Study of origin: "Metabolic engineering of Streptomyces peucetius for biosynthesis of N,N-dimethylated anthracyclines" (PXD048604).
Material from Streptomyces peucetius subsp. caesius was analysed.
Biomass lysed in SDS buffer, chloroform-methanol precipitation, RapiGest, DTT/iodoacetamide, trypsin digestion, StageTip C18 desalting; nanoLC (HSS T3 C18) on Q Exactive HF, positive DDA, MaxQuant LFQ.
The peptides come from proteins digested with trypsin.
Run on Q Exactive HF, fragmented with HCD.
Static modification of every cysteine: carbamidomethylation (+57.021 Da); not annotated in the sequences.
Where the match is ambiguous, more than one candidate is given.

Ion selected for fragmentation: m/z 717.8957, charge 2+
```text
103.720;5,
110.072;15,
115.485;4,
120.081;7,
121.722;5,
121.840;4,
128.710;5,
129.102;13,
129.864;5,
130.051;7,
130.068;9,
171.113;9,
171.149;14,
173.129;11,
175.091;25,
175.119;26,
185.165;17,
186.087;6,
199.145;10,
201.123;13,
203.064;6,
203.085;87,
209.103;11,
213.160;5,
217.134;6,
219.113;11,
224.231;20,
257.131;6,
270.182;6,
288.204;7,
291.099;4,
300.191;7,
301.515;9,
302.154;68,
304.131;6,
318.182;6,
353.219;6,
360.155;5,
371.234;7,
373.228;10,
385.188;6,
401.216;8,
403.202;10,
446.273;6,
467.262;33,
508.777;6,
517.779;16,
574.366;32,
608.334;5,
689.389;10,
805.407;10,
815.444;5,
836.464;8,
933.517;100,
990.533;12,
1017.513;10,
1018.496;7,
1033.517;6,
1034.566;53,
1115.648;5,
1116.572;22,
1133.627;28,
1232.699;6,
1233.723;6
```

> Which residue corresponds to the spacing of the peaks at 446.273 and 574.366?
Gap 128.093: lysine (K), residue mass 128.095.

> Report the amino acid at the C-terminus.
R, that is, arginine.

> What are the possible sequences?
MAVVTPFDKSALR
P(correct): 99%
Runners-up: none

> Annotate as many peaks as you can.
imm. F (120.081), int(AV) (171.113), int(VV-CO) (171.149), int(VT-CO) (173.129), a_2 (175.091), y_1 (175.119), int(VV) (199.145), int(VT) (201.123), b_2 (203.085), int(AVV) (270.182), y_2 (288.204), int(VVT) (300.191), b_3 (302.154), int(PFD) (360.155), y_4 (446.273), y_8²⁺ (467.262), y_9-H2O²⁺ (508.777), y_9²⁺ (517.779), y_5 (574.366), y_11-NH3²⁺ (608.334), y_6 (689.389), y_7 (836.464), y_8 (933.517), y_9 (1034.566), y_10 (1133.627), y_11 (1232.699)

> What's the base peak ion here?
That peak, m/z 933.517, is y_8: the last 8 residues (PFDKSALR), charge 1+.

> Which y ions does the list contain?
y1, y2, y4, y5, y6, y7, y8, y9, y10 and y11.

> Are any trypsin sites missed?
Uncut after K9; total 1.